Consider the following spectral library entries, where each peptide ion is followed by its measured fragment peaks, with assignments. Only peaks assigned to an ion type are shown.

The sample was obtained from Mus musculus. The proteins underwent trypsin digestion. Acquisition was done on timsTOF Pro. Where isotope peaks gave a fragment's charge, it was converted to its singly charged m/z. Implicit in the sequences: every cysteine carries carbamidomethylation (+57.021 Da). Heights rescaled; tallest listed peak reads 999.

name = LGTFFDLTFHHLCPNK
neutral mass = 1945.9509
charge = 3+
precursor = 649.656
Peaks
453.231(336) [y7++]
501.215(255) [y4-NH3]
518.233(214) [y4]
768.378(631) [y6]
1153.544(268) [y9]
1266.637(999) [y10]
1528.733(882) [y12]
1675.812(545) [y13]
1833.875(601) [y15]
//
Certainty: 0.99

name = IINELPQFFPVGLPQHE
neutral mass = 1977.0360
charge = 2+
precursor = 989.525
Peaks
244.091(24) [internal NE]
285.117(40) [y2]
339.165(34) [internal INE-H2O]
341.216(101) [b3]
357.174(222) [internal INE]
442.263(80) [a4]
453.234(58) [b4-NH3]
470.259(675) [b4]
510.228(256) [y4]
555.348(169) [a5]
565.335(26) [b5-H2O]
566.314(93) [b5-NH3]
583.343(452) [b5]
680.338(185) [y6]
680.391(24) [b6]
808.458(32) [b7]
876.458(488) [y8]
955.524(97) [b8]
1023.525(183) [y9]
1102.591(40) [b9]
1298.662(30) [y11]
1395.704(999) [y12]
1508.768(52) [y13]
//
Certainty: 0.99

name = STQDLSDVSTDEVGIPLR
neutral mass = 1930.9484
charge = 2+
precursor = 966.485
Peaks
230.113(30) [internal TQ]
244.093(44) [internal QD]
299.131(52) [b3-H2O]
317.142(27) [b3]
357.176(69) [internal QDL]
368.226(33) [y3-NH3]
385.255(897) [y3]
414.160(80) [b4-H2O]
432.172(406) [b4]
498.337(86) [y4]
517.260(175) [a5]
527.245(180) [b5-H2O]
545.256(417) [b5]
555.360(477) [y5]
604.298(42) [a6]
614.276(148) [b6-H2O]
632.287(133) [b6]
654.430(184) [y6]
729.303(151) [b7-H2O]
747.315(277) [b7]
783.474(165) [y7]
818.389(95) [a8]
828.373(228) [b8-H2O]
846.385(301) [b8]
898.501(308) [y8]
915.415(51) [b9-H2O]
933.417(104) [b9]
999.547(312) [y9]
1016.450(52) [b10-H2O]
1086.581(999) [y10]
1185.650(242) [y11]
1300.678(259) [y12]
1377.587(48) [b13]
1725.868(89) [y16-H2O]
1743.882(117) [y16]
//
Certainty: 0.99

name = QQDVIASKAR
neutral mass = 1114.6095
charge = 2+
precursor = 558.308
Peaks
246.150(123) [y2]
257.125(93) [b2]
454.195(67) [b4-NH3]
461.280(315) [y4]
532.312(610) [y5]
549.301(435) [precursor-H2O++]
628.376(42) [y6-NH3]
645.402(999) [y6]
744.460(497) [y7]
859.490(321) [y8]
//
Certainty: 0.99